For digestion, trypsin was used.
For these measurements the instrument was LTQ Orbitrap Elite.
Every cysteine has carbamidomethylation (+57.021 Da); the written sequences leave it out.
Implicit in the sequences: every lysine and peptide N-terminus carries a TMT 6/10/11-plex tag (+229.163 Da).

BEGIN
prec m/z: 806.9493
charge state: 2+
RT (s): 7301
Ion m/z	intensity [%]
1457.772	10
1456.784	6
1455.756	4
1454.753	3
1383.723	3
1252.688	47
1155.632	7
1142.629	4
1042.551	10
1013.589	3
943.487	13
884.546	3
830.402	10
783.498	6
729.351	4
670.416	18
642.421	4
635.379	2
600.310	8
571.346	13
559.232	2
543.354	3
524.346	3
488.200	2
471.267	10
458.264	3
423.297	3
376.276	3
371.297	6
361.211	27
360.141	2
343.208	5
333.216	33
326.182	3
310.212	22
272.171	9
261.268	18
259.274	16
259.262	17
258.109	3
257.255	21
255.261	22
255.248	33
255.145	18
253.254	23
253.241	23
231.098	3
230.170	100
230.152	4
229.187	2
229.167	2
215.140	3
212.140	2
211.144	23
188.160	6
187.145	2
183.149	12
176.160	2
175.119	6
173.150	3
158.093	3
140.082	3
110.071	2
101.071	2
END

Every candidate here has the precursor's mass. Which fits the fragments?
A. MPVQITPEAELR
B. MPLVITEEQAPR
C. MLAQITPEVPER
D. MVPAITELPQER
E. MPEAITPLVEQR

Pick B, MPLVITEEQAPR. b and y ions that find a matching peak: 5 for A, 19 for B, 3 for C, 3 for D and 5 for E.

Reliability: 99%
Ions assigned:
immonium Q	101.071
y1-NH3	158.093
y1	175.119
intact tag	230.170
y2-NH3	255.145
y2	272.171
int. PLV	310.212
y3-NH3	326.182
a1	333.216
y3	343.208
int. TEE	360.141
b1	361.211
int. PLVI	423.297
b2	458.264
y4	471.267
int. TEEQ	488.200
int. PLVIT	524.346
a3	543.354
b3	571.346
y5	600.310
a4	642.421
b4	670.416
y6	729.351
b5	783.498
y7	830.402
b6	884.546
y8	943.487
b7	1013.589
y9	1042.551
b8	1142.629
y10	1155.632
y11	1252.688